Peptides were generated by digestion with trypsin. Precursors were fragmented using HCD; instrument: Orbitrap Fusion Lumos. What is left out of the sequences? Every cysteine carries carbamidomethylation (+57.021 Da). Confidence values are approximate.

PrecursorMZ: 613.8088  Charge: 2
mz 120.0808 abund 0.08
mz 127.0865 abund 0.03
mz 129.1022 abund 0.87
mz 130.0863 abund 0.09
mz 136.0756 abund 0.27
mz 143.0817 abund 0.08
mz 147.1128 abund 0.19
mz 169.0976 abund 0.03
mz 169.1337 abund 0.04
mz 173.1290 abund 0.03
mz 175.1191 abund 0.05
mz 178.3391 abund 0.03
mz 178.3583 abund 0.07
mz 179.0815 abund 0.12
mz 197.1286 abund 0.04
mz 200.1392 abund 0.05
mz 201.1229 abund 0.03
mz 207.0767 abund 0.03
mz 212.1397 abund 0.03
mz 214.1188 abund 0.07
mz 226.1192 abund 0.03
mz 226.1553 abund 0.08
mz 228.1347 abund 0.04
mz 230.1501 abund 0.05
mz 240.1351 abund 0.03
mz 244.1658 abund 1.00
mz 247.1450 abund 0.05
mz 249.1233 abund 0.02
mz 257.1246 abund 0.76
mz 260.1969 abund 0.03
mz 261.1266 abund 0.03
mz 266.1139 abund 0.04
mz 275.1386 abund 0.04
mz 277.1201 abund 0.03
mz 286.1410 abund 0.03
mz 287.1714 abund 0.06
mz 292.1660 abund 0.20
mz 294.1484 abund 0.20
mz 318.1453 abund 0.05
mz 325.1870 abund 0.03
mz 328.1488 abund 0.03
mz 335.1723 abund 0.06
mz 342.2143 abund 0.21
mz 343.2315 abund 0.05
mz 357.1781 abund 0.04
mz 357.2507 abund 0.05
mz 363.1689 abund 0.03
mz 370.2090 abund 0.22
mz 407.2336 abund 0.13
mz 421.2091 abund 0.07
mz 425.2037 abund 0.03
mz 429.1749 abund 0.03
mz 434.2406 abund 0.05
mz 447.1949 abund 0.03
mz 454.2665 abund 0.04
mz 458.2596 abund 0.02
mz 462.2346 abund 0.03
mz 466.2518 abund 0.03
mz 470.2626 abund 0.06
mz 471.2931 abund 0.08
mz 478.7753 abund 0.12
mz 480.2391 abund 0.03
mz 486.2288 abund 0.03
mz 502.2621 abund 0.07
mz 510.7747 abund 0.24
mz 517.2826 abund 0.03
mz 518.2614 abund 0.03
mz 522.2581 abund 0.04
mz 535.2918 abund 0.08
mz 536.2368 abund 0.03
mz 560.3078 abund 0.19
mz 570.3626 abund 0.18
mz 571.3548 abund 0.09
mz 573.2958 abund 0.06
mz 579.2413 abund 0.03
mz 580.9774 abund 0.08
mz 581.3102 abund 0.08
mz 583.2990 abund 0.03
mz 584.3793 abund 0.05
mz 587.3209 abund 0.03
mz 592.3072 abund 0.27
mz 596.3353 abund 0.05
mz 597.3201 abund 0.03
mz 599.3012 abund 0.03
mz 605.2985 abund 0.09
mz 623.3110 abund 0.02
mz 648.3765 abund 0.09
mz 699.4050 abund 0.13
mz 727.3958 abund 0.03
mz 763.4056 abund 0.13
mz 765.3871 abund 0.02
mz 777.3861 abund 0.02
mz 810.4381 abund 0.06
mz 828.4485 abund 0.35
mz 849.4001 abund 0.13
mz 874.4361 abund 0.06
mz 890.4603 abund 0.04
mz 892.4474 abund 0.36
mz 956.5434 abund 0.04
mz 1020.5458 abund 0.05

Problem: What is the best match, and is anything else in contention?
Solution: {"[+43.0058]-YKEDIQLM[+15.9949]K": 0.85, "anything else": 0.15}

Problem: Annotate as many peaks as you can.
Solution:
129.1022: y1-H2O
130.0863: y1-NH3
136.0756: Y immonium
147.1128: y1
179.0815: a1
207.0767: b1
230.1501: y2-CH4SO
277.1201: y2-NH3
294.1484: y2
318.1453: b2-NH3
335.1723: b2
357.1781: int DIQ
407.2336: y3
470.2626: int DIQL
471.2931: y4-CH4SO
478.7753: y8-CH4SO++
502.2621: y8-NH3++
510.7747: y8++
517.2826: y4-H2O
518.2614: y4-NH3
535.2918: y4
579.2413: b4
584.3793: y5-CH4SO
605.2985: parent-NH3++
648.3765: y5
699.4050: y6-CH4SO
763.4056: y6
828.4485: y7-CH4SO
874.4361: y7-H2O
892.4474: y7
956.5434: y8-CH4SO
1020.5458: y8

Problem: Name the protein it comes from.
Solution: Beta-D-glucopyranosyl abscisate beta-glucosidase (BGLU18, Q9SE50), residues 99 to 107; it is shared, with other genes numbering 14.